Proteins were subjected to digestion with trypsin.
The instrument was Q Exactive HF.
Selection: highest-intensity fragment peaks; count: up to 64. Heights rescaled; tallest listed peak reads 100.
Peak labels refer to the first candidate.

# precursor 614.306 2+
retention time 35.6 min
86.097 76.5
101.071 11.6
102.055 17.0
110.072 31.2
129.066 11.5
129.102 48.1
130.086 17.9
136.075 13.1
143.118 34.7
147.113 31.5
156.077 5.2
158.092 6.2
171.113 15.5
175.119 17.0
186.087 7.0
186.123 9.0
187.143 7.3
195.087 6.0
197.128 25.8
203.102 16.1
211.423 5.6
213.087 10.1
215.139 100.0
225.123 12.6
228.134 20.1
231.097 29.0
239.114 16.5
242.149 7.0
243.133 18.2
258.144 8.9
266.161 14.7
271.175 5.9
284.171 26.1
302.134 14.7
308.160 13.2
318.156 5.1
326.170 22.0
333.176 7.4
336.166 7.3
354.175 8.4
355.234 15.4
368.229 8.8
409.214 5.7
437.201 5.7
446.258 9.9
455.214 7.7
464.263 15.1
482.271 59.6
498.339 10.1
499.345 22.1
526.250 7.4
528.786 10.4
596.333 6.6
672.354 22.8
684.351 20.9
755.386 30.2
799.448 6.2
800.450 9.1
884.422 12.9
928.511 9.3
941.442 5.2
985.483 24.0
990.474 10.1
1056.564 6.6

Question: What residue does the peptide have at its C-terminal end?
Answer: The residue is lysine (K).

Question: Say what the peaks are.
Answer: 215.139 [a2] | 86.097 [imm L/I] | 482.271 [y4] | 129.102 [y1-18] | 147.113 [y1] | 110.072 [imm H] | 755.386 [y7] | 231.097 [int TE] | 284.171 [y2] | 985.483 [y9] | 326.170 [b3-18] | 684.351 [y6] | 243.133 [b2] | 130.086 [y1-17] | 102.055 [a1] | 239.114 [int TH] | 203.102 [int TE-28] | 464.263 [y4-18] | 302.134 [int TEA] | 266.161 [y2-18] | 884.422 [y8] | 225.123 [b2-18] | 213.087 [int TE-18] | 455.214 [b4-18] | 526.250 [b5-18] | 336.166 [int PTH] | 318.156 [int PTH-18]

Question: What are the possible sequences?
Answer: EITEAAMPTHK - secure

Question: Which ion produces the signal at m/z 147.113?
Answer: m/z 147.113, ion y1, the last residue (K), charge 1+.

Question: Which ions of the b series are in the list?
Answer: b2.

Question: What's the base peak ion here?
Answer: The ion a2 gives the peak at m/z 215.139; it corresponds to the first 2 residues (EI), charge 1+, minus CO.

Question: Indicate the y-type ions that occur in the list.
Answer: y1, y2, y4, y6, y7, y8 and y9.